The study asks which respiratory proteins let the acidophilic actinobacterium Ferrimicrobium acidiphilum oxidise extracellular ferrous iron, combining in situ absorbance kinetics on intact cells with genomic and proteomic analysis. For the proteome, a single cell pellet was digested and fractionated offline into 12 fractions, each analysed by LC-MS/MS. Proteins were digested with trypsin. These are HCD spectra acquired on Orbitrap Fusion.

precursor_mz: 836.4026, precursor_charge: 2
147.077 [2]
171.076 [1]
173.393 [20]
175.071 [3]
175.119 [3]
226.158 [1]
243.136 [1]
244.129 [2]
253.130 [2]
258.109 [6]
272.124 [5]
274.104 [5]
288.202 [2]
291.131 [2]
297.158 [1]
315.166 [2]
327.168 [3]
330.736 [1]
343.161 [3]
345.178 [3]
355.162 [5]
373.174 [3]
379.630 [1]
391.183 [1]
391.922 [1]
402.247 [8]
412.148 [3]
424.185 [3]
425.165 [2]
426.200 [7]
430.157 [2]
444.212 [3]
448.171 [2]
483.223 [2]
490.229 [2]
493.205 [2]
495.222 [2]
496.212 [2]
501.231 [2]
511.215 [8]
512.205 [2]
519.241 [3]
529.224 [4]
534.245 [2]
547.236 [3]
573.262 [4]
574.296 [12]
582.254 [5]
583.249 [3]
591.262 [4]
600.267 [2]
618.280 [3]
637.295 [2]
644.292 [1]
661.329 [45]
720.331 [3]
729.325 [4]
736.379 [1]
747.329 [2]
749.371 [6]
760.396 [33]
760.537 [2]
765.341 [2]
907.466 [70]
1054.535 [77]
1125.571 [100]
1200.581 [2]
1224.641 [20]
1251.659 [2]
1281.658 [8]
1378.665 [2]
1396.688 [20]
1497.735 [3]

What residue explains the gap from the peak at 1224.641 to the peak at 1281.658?
Observed 57.017, residue mass 57.021, matched to glycine (G).

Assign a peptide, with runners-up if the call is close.
SSTN[Deamidated]GVAFFVSGDNLR
Conf.: 0.99

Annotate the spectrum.
147.077 → a(2)+
175.071 → b(2)+
175.119 → y(1)+
244.129 → int(VSG)
258.109 → b(3)-H2O+
272.124 → int(N[Deamidated]GV)
274.104 → int(TN[Deamidated]G)
288.202 → y(2)+
343.161 → int(DNL)
373.174 → int(TN[Deamidated]GV)
402.247 → y(3)+
430.157 → b(5)-H2O+
448.171 → b(5)+
519.241 → a(6)+
529.224 → b(6)-H2O+
547.236 → b(6)+
574.296 → y(5)+
600.267 → b(7)-H2O+
618.280 → b(7)+
661.329 → y(6)+
747.329 → b(8)-H2O+
749.371 → y(14)++
760.396 → y(7)+
765.341 → b(8)+
907.466 → y(8)+
1054.535 → y(9)+
1125.571 → y(10)+
1224.641 → y(11)+
1281.658 → y(12)+
1378.665 → y(13)-H2O+
1396.688 → y(13)+
1497.735 → y(14)+